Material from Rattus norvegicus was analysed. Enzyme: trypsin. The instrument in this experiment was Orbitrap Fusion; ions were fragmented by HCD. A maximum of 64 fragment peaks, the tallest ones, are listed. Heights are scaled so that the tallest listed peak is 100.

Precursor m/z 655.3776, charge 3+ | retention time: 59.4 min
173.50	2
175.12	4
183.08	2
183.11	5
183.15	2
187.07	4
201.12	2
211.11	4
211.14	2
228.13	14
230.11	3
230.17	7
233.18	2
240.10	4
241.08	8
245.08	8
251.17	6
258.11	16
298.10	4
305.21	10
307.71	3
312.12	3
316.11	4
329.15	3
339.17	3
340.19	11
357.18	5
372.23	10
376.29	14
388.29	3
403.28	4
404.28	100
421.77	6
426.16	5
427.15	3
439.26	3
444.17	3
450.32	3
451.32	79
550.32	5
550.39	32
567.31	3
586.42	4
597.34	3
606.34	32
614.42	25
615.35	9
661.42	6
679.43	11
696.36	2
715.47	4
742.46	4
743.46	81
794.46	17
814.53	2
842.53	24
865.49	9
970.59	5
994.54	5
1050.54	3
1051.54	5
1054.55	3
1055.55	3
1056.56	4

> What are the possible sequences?
(tmtpro)-VPLEVQEADEVK(tmtpro), confident

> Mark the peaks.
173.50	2 [?]
175.12	4 [?]
183.08	2 [?]
183.11	5 [?]
183.15	2 [int(PL-CO)]
187.07	4 [int(AD)]
201.12	2 [?]
211.11	4 [?]
211.14	2 [int(PL)]
228.13	14 [int(VQ)]
230.11	3 [int(QE-CO)]
230.17	7 [?]
233.18	2 [?]
240.10	4 [int(QE-H2O)]
241.08	8 [?]
245.08	8 [int(DE)]
251.17	6 [?]
258.11	16 [int(QE)]
298.10	4 [int(EAD-H2O)]
305.21	10 [whole tag]
307.71	3 [?]
312.12	3 [?]
316.11	4 [int(EAD)]
329.15	3 [int(QEA)]
339.17	3 [int(EVQ-H2O)]
340.19	11 [int(PLE)]
357.18	5 [int(EVQ)]
372.23	10 [?]
376.29	14 [a1]
388.29	3 [?]
403.28	4 [?]
404.28	100 [b1]
421.77	6 [?]
426.16	5 [?]
427.15	3 [?]
439.26	3 [int(PLEV)]
444.17	3 [int(QEAD)]
450.32	3 [?]
451.32	79 [y1]
550.32	5 [?]
550.39	32 [y2]
567.31	3 [int(PLEVQ)]
586.42	4 [a3]
597.34	3 [?]
606.34	32 [?]
614.42	25 [b3]
615.35	9 [?]
661.42	6 [y3-H2O]
679.43	11 [y3]
696.36	2 [int(PLEVQE)]
715.47	4 [a4]
742.46	4 [?]
743.46	81 [b4]
794.46	17 [y4]
814.53	2 [a5]
842.53	24 [b5]
865.49	9 [y5]
970.59	5 [b6]
994.54	5 [y6]
1050.54	3 [?]
1051.54	5 [?]
1054.55	3 [?]
1055.55	3 [?]
1056.56	4 [?]